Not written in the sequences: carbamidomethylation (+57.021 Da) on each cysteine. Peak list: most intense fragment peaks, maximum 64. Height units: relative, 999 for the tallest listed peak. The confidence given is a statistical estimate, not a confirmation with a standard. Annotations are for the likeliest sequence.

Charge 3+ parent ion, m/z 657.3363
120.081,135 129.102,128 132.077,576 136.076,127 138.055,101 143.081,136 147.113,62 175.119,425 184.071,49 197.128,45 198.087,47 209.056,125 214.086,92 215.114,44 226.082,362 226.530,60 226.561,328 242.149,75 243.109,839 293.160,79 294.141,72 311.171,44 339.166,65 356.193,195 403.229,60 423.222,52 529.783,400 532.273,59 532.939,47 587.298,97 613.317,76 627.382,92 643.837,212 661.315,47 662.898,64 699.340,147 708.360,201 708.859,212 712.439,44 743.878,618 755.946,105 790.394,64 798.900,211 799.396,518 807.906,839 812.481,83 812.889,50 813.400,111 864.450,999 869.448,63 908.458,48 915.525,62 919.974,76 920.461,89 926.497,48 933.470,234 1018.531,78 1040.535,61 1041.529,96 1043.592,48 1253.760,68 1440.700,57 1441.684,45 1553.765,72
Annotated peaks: 175.119 (y1) | 215.114 (a2) | 226.082 (b2-NH3) | 242.149 (internal QI) | 243.109 (b2) | 339.166 (b3-NH3) | 356.193 (b3) | 403.229 (y3) | 529.783 (y8^2+) | 532.273 (y4) | 587.298 (y9^2+) | 643.837 (y10^2+) | 661.315 (y5) | 708.360 (y11^2+) | 708.859 (y11^2+ M+1) | 743.878 (y12^2+) | 798.900 (y13-H2O^2+) | 807.906 (y13^2+) | 864.450 (y14^2+) | 919.974 (y15-NH3^2+) | 1041.529 (y8-NH3)
Proposed peptide: NQIQAELDQLREEIDR (99%)
PTMs: none; Molecular formula: C81H136N26O31; Theoretical neutral mass: 1968.9865 Da; Matched intensity: 57%; Backbone bonds with an ion: 11 of 15; Residues the ladder does not order: N1-Q2, Q9-R11, I14-D15

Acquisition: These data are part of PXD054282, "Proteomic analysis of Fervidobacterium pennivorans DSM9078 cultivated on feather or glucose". Material from Fervidobacterium pennivorans DSM 9078 was analysed. Sample details: strain: DSM 9078; genome: CP003260. The protease here was trypsin. Spectra from Orbitrap Exploris 480.